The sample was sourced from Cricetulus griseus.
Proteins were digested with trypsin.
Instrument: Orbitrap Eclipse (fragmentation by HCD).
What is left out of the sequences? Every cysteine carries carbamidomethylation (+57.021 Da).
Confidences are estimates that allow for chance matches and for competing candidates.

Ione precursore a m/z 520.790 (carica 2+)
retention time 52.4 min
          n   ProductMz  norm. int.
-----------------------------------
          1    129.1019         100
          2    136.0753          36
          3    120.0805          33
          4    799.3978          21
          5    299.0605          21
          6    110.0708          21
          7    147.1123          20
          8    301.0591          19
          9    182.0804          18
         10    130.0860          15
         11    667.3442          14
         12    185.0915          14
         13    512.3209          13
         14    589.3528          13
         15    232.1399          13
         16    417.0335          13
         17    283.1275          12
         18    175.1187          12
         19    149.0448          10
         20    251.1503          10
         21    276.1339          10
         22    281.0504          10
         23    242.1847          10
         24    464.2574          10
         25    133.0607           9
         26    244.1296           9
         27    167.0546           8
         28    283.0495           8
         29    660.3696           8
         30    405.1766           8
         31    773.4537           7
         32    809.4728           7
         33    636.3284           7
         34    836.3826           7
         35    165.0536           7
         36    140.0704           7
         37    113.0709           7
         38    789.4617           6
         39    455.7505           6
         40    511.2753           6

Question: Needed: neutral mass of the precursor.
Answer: In daltons, 1039.565, from (m/z − 1.00728) × 2.

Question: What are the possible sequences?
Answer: LKYFDKLN [very high]

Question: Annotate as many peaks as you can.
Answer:
120.08,immonium F
133.06,y1
136.08,immonium Y
242.18,b2
464.26,y7 2+
636.33,y5
667.34,b5
799.40,y6

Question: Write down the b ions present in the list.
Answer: b2 and b5.